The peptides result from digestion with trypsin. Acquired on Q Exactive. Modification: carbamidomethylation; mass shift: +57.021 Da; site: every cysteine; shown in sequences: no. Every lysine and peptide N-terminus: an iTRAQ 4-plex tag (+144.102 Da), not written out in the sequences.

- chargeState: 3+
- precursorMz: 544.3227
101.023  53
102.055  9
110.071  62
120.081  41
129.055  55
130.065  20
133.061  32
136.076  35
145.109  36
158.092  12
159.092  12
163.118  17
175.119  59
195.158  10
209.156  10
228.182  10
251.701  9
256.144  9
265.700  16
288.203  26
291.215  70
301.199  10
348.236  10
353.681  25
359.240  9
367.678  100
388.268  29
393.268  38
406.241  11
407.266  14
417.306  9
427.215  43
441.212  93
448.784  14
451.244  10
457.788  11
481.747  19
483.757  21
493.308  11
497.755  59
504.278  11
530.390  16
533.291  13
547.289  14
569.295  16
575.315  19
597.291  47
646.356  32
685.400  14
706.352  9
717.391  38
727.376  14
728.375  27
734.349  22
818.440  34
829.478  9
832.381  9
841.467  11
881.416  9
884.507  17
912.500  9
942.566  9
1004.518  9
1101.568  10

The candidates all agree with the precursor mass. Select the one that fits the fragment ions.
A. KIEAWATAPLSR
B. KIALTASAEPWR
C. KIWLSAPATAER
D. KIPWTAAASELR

Final answer: D, KIPWTAAASELR. The b and y ion matches total 8 for A, 6 for B, 7 for C and 16 for D.

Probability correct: 99%
Assignments:
  175.119 y1+
  717.391 y7+
  145.109 cleaved tag
  818.440 y8+
  646.356 y6+
  288.203 y2+
  575.315 y5+
  530.390 b2+
  265.700 b2++
  407.266 b4++
  448.784 b5-H2O++
  158.092 y1-NH3+
  159.092 imm. W
  504.278 y4+
  457.788 b5++
  493.308 b6++
  209.156 b1++
  1101.568 y10+
  417.306 b1+
  102.055 imm. E
  1004.518 y9+